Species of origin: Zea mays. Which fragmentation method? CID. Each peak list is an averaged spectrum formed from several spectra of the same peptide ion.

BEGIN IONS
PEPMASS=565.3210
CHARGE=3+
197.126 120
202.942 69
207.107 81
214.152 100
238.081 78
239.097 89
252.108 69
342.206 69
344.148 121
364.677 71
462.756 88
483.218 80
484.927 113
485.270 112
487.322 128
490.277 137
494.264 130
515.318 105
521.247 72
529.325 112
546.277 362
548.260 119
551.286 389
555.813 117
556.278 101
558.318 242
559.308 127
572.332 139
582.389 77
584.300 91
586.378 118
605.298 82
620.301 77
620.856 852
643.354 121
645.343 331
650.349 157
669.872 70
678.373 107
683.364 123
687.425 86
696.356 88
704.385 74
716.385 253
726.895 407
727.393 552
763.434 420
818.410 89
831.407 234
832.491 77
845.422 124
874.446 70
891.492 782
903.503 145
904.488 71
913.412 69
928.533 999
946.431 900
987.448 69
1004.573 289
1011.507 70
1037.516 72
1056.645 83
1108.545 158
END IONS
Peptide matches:
- QIPDPSKPSGTVAAVVK (confident)
Chemical formula: C75H128N20O24
Calculated monoisotopic mass: 1692.9410 Da
Intensity explained: 45%
Backbone bonds with an ion: 9 of 16
Peaks accounted for: a2 = 214.15, y15^3 = 484.93, y15^3+i = 485.27, y5 = 487.32, b11-NH3^2 = 546.28, b5 = 551.29, precursor-H2O^3 = 559.31, y12^2 = 572.33, y6 = 586.38, b6-H2O = 620.30, y13^2 = 620.86, y14-NH3^2 = 669.87, y14^2 = 678.37, y7 = 687.43, b15-NH3^2 = 716.39, y15^2 = 726.90, y15^2+i = 727.39, b8-H2O = 845.42, y10 = 928.53, y11 = 1056.65, b11 = 1108.55